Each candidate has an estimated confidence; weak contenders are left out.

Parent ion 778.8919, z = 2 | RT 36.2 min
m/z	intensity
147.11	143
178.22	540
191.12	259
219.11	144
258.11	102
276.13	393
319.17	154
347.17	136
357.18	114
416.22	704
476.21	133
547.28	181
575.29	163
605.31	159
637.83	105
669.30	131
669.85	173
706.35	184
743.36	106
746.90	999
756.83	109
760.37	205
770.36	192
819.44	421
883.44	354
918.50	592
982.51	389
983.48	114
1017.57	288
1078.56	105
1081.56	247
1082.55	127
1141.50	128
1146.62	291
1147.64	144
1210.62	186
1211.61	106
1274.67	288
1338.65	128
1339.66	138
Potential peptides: unassigned
Precursor neutral mass: 1555.769 Da

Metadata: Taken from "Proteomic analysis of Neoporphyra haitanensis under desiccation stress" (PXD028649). The sample was taken from Pyropia haitanensis. Sample conditions: material: thalli; treatment: desiccation to 5% relative water content. The enzyme used for digestion was trypsin. Tandem mass spectra were obtained on Orbitrap Fusion Lumos by means of HCD fragmentation.